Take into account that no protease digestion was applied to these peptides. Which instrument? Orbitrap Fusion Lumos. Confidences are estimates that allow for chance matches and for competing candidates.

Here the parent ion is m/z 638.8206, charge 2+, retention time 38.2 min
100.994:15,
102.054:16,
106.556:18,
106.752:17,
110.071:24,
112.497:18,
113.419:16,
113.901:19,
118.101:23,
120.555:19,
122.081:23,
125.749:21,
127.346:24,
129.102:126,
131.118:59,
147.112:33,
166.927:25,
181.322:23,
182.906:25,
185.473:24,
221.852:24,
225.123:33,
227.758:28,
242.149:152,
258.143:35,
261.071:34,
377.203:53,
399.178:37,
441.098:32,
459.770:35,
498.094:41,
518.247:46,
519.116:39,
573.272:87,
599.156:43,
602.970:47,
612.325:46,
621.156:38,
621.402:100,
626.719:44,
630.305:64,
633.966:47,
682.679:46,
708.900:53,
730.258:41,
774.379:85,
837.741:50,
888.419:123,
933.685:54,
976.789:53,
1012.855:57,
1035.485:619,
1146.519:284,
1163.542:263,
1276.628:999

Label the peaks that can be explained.
147.112 -> y1 +K; 377.203 -> y3 +TE; 774.379 -> y6 +HPY; 888.419 -> y7 +N; 1035.485 -> y8 +F; 518.247 -> y8²⁺; 1163.542 -> y9 +Q; 242.149 -> b2 +IQ; 129.102 -> y1-H2O; 258.143 -> y2-H2O; 1146.519 -> y9-NH3; 573.272 -> y9-H2O²⁺; 225.123 -> b2-NH3; 630.305 -> precursor-NH3²⁺; 1276.628 -> precursor; 399.178 -> int(FNH); 102.054 -> immonium E; 110.071 -> immonium H

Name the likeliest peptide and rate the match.
IQFNHPYTEK
Certainty: 99%
Could also be: none found

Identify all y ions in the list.
y1, y3, y6, y7, y8 and y9.

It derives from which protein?
Kelch domain-containing protein 2 (KLHDC2, Q9Y2U9), residues 308 to 317.

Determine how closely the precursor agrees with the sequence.
The error is +1.5 ppm, given a calculated m/z of 638.8197.

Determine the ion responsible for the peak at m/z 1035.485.
The peak at m/z 1035.485 is the ion y8, which here means the last 8 residues (FNHPYTEK), charge 1+.